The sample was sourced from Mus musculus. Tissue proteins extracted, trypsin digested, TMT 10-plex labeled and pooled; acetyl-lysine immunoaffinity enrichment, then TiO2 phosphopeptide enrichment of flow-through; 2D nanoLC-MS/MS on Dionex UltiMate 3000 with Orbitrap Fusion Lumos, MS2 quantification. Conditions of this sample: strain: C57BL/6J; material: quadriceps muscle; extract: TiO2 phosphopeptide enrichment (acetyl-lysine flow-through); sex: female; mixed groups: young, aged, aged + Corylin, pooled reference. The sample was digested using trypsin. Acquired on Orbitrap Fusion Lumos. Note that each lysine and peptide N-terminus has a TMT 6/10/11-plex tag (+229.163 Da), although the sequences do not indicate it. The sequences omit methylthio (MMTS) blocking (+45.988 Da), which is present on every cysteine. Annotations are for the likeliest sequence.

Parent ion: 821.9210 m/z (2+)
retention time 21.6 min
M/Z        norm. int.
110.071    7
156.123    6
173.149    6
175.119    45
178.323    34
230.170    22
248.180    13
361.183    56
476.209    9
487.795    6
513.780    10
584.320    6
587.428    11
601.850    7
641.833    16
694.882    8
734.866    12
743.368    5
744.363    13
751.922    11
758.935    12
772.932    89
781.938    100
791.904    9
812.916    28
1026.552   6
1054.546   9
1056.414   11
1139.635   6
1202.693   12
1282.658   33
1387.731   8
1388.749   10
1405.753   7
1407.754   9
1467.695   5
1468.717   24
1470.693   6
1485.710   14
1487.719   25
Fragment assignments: 772.932 = parent-H3PO4^2 | 361.183 = y3 | 175.119 = y1 | 1282.658 = b6 | 812.916 = parent-H2O^2 | 1468.717 = b8 | 230.170 = cleaved tag | 641.833 = b6^2 | 734.866 = b8^2 | 587.428 = b1 | 1056.414 = y8 | 476.209 = y4 | 1054.546 = b4 | 110.071 = H immonium | 1026.552 = a4 | 584.320 = b5^2
Sequences that fit:
* KSY[Phospho]HIDADR [confident]
Modified residues: phosphorylation on Y3; Elemental formula: C63[13C]8H114N17[15N]2O23P; Calculated mass: 1641.8282 Da; From protein: AMP deaminase 1 (Ampd1, Q3V1D3); Residues: 319-327; Measured neutral mass: 1641.827 Da